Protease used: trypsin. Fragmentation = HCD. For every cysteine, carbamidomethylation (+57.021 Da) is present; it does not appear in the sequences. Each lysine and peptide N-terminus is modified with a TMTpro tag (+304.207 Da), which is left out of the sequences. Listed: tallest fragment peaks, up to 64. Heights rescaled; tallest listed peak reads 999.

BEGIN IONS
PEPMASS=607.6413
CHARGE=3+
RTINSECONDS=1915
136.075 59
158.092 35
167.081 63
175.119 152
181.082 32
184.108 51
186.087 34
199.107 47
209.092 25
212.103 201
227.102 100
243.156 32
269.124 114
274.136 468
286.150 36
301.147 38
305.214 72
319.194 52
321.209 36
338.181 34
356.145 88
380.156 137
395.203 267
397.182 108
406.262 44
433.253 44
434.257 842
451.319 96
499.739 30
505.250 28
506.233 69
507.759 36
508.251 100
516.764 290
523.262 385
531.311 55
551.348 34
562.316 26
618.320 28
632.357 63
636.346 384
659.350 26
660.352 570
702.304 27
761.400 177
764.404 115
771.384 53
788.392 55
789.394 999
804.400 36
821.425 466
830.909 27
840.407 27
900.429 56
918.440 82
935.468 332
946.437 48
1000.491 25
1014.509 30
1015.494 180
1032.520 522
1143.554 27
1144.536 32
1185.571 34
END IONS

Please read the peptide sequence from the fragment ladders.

Precursor m/z 607.6413, charge 3+, neutral mass 1819.902 Da.

Stepping through the y ions from the C-terminus, beginning from water plus a proton (19.018):
y1 175.119: +156.101 = R
y2 338.181: +163.062 = Y
y3 395.203: +57.022 = G
y4 523.262: +128.059 = Q
y5 636.346: +113.084 = L/I
y6 764.404: +128.058 = Q
y7 821.425: +57.021 = G
y8 935.468: +114.043 = N
y9 1032.520: +97.052 = P
Delta mass, final y ion to intact peptide (MH+): 788.39 = a stretch of undetermined residues

b series, N-terminal end first, starting from the mass of a proton (1.007):
b1 434.257: +433.250 = E with the terminal +304.21
b2 531.311: +97.054 = P
b3 660.352: +129.041 = E
b4 789.394: +129.042 = E
b6 1000.491: +211.097 = a gap consistent with N + P
b8 1185.571: +185.080 = a gap consistent with A + N, or G + Q

The peptide EPEEPNGQIQGYR is the match, with a theoretical mass of 1819.903 Da. The mass differences alone cannot distinguish L from I.

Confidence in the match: very high, 99%
Interpreted peaks: b4 (789.394) | b1 (434.257) | b3 (660.352) | y9 (1032.520) | y7 (821.425) | y4 (523.262) | y5 (636.346) | y8 (935.468) | y9^2+ (516.764) | y3 (395.203) | internal-PN (212.103) | y9-NH3 (1015.494) | a4 (761.400) | y1 (175.119) | y6 (764.404) | internal-PNG (269.124) | internal-PNGQ (397.182) | y9-NH3^2+ (508.251) | internal-PE (227.102) | internal-PEE (356.145) | y8-NH3 (918.440) | cleaved tag (305.214) | y4-NH3 (506.233) | a3 (632.357) | Y immonium (136.075) | b2 (531.311) | b4-H2O (771.384) | internal-PN-CO (184.108) | internal-PE-CO (199.107) | a1 (406.262) | y7-NH3 (804.400) | y1-NH3 (158.092) | internal-GQ (186.087) | b8 (1185.571) | y2 (338.181) | y10-NH3 (1144.536) | y4-H2O (505.250) | y10-H2O (1143.554) | b6 (1000.491) | internal-PE-H2O (209.092)